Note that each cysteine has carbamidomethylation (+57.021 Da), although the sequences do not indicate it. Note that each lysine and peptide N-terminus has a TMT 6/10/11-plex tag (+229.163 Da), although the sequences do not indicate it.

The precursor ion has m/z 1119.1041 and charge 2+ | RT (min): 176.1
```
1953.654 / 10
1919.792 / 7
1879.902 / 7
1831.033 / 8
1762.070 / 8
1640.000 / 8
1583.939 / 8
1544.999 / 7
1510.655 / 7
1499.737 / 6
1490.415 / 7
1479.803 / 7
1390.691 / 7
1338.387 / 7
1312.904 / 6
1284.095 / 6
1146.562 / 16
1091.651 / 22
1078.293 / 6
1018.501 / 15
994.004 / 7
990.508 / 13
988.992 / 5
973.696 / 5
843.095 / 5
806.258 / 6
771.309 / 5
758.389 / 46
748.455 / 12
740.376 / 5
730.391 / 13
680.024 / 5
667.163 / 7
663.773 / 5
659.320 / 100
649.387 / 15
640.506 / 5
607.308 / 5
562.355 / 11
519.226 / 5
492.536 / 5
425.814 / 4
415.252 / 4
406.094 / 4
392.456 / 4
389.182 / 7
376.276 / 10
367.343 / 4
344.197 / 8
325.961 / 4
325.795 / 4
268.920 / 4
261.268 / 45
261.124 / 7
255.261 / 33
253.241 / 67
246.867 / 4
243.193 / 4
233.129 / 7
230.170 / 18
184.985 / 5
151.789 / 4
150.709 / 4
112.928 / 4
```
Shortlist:
1. GQEDVPYQPFVVSWK, probability 0.99
PTMs: only the fixed ones | Error: +0.1 ppm | Intensity explained: 45% | Bonds covered: 10 of 14 | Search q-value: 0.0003 | Observed mass: 2236.194 Da | Order not shown by the fragments: G1-Q2, E3-D4, P6-Y7, P9-F10
Assigned peaks: 230.170 [cleaved tag] | 344.197 [int PFV] | 376.276 [y1] | 389.182 [int PYQ] | 415.252 [b2] | 562.355 [y2] | 649.387 [y3] | 659.320 [b4] | 730.391 [a5] | 740.376 [b5-H2O] | 748.455 [y4] | 758.389 [b5] | 990.508 [a7] | 1018.501 [b7] | 1091.651 [y7] | 1146.562 [b8] | 1390.691 [b10]

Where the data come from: Species of origin: Mytilus galloprovincialis. The sample: run type: fraction series; material: gills; mixed conditions: control, solvent control (acetone) and TDCPP 10 µg/L at 7 and 28 days; extract: high pH reversed-phase peptide fraction; fraction: fraction 6. For digestion, trypsin was used. The instrument was LTQ Orbitrap Elite.